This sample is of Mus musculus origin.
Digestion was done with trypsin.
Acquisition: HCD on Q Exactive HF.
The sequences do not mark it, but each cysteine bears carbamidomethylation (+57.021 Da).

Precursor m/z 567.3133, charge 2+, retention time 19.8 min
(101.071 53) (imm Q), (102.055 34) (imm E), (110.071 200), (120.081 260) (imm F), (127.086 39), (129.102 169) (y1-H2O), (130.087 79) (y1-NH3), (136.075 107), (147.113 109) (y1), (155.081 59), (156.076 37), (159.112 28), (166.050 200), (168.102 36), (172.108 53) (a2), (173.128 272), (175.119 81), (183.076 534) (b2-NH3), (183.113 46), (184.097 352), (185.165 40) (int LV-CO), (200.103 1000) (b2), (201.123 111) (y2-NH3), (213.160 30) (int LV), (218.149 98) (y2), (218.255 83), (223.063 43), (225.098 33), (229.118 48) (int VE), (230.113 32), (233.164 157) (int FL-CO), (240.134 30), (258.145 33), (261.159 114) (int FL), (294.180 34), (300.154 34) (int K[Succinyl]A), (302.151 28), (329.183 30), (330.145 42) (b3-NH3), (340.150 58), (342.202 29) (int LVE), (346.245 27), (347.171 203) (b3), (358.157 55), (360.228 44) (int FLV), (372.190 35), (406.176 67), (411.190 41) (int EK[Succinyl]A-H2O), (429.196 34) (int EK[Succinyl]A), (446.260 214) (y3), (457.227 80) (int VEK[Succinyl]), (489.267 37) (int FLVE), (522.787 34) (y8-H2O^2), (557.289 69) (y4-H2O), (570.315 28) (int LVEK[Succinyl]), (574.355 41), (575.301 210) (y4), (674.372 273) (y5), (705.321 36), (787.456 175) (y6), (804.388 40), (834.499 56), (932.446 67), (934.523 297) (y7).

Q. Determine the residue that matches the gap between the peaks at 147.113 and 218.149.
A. The two peaks differ by 71.036; this matches alanine (A), residue mass 71.037.

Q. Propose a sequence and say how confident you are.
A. AQFLVEK[Succinyl]AK - 99%

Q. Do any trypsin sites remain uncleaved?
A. Missed sites: 0.

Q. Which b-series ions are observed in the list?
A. b2 and b3.

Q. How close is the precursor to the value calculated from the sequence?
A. Calc. m/z 567.3137, error -0.7 ppm.

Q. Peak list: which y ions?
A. y1, y2, y3, y4, y5, y6 and y7.